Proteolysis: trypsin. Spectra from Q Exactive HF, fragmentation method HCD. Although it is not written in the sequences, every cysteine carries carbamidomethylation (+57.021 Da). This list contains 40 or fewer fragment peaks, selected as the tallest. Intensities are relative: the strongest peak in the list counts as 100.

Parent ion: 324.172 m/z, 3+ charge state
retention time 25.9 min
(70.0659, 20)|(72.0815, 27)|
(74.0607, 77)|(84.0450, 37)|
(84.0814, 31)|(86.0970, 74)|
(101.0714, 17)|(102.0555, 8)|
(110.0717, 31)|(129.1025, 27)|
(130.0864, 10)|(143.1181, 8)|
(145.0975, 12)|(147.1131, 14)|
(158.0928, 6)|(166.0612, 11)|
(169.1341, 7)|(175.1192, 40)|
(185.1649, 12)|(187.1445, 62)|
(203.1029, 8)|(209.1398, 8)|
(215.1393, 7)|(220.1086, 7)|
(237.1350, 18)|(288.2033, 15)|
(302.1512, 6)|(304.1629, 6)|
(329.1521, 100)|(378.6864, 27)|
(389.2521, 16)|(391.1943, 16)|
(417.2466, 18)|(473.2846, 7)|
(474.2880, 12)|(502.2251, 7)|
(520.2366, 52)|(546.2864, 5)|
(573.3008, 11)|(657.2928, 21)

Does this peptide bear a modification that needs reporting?
No, none to report.

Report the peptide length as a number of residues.
The peptide has 8 residues.

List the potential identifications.
TIVHESER
ID confidence: 0.99

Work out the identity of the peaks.
immonium V 72.0815
a1 74.0607
immonium E-H2O 84.0450
immonium L/I 86.0970
immonium E 102.0555
immonium H 110.0717
y1-NH3 158.0928
y1 175.1192
a2 187.1445
VH-CO internal 209.1398
b2 215.1393
VH internal 237.1350
y2 304.1629
y5^2 329.1521
y6^2 378.6864
y3 391.1943
y4-H2O 502.2251
y4 520.2366
y5 657.2928

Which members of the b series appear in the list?
b2.

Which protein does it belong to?
COP9 signalosome complex subunit 4 (COPS4, Q9BT78), residues 215 to 222.

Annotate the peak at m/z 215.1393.
m/z 215.1393 corresponds to b2, i.e. the first 2 residues (TI), charge 1+.

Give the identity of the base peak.
Assignment for m/z 329.1521: y5^2, i.e. the last 5 residues (HESER), charge 2+.